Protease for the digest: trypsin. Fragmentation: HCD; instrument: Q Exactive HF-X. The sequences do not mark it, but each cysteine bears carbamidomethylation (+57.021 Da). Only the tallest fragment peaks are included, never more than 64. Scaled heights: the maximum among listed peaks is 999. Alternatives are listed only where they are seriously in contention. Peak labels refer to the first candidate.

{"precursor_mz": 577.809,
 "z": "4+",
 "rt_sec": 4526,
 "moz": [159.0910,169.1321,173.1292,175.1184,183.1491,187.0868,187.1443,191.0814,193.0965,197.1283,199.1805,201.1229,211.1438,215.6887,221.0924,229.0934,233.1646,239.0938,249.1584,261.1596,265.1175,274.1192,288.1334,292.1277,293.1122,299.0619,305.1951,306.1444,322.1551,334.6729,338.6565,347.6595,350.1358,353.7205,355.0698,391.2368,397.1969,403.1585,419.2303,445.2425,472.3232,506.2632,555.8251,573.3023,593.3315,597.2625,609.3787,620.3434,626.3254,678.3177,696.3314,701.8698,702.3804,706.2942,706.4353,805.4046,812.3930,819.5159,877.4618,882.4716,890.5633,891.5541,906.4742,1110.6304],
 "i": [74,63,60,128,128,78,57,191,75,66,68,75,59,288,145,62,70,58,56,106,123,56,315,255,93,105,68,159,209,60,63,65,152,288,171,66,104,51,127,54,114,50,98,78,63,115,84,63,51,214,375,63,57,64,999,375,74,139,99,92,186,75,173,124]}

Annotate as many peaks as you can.
m/z 175.1184: y1 +R
m/z 472.3232: y4 +AIL
m/z 609.3787: y5 +H
m/z 305.1951: y5++
m/z 706.4353: y6 +P
m/z 353.7205: y6++
m/z 819.5159: y7 +L
m/z 890.5633: y8 +A
m/z 1110.6304: y10 +GY
m/z 555.8251: y10++
m/z 620.3434: y11++ +E
m/z 701.8698: y12++ +Y
m/z 597.2625: b6
m/z 696.3314: b7 +V
m/z 397.1969: b8++ +P
m/z 906.4742: b9 +I
m/z 678.3177: b7-H2O
m/z 573.3023: precursor-H2O++++
m/z 169.1321: internal VP-CO
m/z 173.1292: internal TV-CO
m/z 183.1491: internal PI-CO
m/z 193.0965: internal GY-CO
m/z 197.1283: internal VP
m/z 201.1229: internal TV
m/z 211.1438: internal PI
m/z 221.0924: internal GY
m/z 265.1175: internal YE-CO
m/z 292.1277: internal GYA
m/z 293.1122: internal YE
m/z 350.1358: internal YEG
m/z 445.2425: internal YALP

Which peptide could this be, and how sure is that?
DGVSHTVPIYEGYALPHAILR
How sure: almost certain

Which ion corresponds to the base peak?
The identity of the m/z 706.4353 peak is y6: the last 6 residues (PHAILR), charge 1+.

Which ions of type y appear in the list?
y1, y4, y5, y6, y7, y8, y10, y11 and y12.

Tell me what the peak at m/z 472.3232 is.
For m/z 472.3232, the assignment is y4: the last 4 residues (AILR), charge 1+.

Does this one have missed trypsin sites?
None present.